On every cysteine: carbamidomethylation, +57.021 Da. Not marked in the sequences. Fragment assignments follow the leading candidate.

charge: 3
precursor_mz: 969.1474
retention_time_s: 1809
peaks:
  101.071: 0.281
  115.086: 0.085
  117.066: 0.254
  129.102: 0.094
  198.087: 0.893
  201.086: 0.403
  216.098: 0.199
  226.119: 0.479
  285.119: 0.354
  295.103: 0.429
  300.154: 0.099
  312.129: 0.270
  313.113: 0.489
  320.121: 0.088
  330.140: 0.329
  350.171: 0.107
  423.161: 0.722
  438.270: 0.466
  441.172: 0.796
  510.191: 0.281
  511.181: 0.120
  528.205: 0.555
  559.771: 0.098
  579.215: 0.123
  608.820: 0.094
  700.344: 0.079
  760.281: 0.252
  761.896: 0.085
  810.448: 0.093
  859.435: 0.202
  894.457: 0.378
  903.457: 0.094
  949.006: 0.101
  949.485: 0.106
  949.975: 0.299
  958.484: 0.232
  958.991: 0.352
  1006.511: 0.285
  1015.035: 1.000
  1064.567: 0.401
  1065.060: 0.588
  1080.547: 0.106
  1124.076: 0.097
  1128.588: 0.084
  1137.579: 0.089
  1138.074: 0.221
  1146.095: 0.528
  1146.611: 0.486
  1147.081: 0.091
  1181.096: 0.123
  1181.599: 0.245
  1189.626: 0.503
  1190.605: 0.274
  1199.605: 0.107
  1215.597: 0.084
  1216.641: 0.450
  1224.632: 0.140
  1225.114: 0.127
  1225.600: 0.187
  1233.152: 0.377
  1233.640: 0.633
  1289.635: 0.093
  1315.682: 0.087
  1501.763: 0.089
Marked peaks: [(903.46, "y7"), (1216.64, "y10 +ANK"), (608.82, "y10²⁺"), (1315.68, "y11 +V"), (894.46, "y15²⁺"), (958.48, "y16²⁺ +Q"), (1015.04, "y17²⁺ +L"), (1064.57, "y18²⁺ +V"), (1146.10, "y19²⁺ +Y"), (1189.63, "y20²⁺ +S"), (1233.15, "y21²⁺ +S"), (313.11, "b4"), (441.17, "b5 +Q"), (528.21, "b6 +S"), (1128.59, "y9-NH3"), (1199.61, "y10-NH3"), (949.49, "y16-H2O²⁺"), (949.98, "y16-NH3²⁺"), (1006.51, "y17-NH3²⁺"), (1137.58, "y19-NH3²⁺"), (1181.10, "y20-NH3²⁺"), (1224.63, "y21-NH3²⁺"), (295.10, "b4-H2O"), (423.16, "b5-H2O"), (510.19, "b6-H2O"), (511.18, "b6-NH3"), (760.28, "b8-H2O"), (198.09, "a3"), (285.12, "a4"), (216.10, "int SQ"), (330.14, "int GGSQ"), (350.17, "int SYV"), (101.07, "imm. Q"), (958.99, "y16²⁺+i"), (1065.06, "y18²⁺+i"), (1138.07, "y19-NH3²⁺+i"), (1181.60, "y20-NH3²⁺+i")]
Possible peptides:
  (-17.03)-QGGSQSSYVLQTEELVANKQQRETKN - 90%
Elemental formula: C121H197N37O46
Calculated mass: 2904.4213 Da
Mass error: -0.3 ppm
Matched intensity: 70%
Bond coverage: 11 of 25
From protein: Semenogelin-1 (SEMG1, P04279)
Position in protein: 187-212
Species: Homo sapiens
Stretches of unproven order: Q1-S4, T12-L15, A17-K19, Q20-N26

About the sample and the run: Source organism: Homo sapiens. Conditions of this sample: material: ejaculated spermatozoa. Frag. method: HCD.